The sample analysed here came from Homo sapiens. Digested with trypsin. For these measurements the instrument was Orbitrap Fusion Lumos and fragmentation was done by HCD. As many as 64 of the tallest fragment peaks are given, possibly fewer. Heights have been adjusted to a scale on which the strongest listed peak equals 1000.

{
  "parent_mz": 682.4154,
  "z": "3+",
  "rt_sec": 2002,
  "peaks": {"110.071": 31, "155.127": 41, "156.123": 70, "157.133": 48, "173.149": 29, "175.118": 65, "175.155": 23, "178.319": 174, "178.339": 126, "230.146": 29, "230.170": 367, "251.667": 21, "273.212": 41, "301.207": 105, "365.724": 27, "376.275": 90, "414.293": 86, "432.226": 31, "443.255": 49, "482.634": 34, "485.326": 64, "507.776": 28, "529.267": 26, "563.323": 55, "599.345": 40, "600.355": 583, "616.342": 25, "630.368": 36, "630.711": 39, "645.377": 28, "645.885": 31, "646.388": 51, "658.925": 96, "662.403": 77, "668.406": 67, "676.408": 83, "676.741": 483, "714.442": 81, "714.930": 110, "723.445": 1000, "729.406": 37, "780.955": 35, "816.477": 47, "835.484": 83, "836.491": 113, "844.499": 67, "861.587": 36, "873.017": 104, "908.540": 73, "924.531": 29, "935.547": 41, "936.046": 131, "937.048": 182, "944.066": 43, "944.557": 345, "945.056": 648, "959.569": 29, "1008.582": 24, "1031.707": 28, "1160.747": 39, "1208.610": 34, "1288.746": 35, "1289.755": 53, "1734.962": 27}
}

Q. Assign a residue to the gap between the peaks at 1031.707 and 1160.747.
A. Delta = 129.040; match: glutamate (E) (residue mass 129.043).

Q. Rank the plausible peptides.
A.
  (+229.16)-ALADEREAVQK(+229.16)K(+229.16)	0.99

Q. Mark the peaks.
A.
723.445  y8^2
600.355  b4
676.741  p-NH3^3
230.170  intact tag
714.930  y8-NH3^2
301.207  b1
873.017  y11^2
658.925  y7^2
376.275  y1
414.293  b2
835.484  b11^2
676.408  p-H2O^3
714.442  y8-H2O^2
485.326  b3
443.255  b6^2
816.477  y10^2
273.212  a1
1160.747  y6
729.406  b5
861.587  y3
780.955  y9^2
507.776  b7^2
1031.707  y5

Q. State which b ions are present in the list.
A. b1, b2, b3, b4, b5, b6, b7 and b11.

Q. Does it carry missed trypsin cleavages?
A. 2 missed, following R6 and K11.